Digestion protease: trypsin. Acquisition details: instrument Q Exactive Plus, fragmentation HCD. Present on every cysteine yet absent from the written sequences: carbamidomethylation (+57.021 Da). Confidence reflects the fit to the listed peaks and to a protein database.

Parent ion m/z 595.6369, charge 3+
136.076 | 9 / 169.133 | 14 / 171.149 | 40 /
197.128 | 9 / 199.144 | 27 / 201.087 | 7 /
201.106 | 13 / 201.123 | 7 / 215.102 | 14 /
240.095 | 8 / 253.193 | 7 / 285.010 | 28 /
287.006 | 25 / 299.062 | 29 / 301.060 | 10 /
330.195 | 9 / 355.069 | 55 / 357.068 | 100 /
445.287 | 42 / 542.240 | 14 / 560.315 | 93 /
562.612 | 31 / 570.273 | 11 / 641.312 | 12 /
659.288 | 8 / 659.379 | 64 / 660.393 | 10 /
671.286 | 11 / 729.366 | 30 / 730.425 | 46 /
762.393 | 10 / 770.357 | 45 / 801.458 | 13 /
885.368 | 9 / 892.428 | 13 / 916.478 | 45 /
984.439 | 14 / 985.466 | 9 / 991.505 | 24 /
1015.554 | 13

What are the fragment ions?
y4 445.287; y5 +D 560.315; y6 +V 659.379; y6(2+) 330.195; y7 +A 730.425; y8 +A 801.458; y9 +D 916.478; y10 +V 1015.554; y15(2+) 729.366; y17(3+) +PM 562.612; b2 +VP 197.128; b6 570.273; b7 +A 641.312; b8 +E 770.357; b10 +VD 984.439; a2 169.133; internal AE 201.087; internal VD 215.102; internal PMGGQA 542.240

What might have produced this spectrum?
VPMGGQAEVDAAVDAARK (prob. 99%)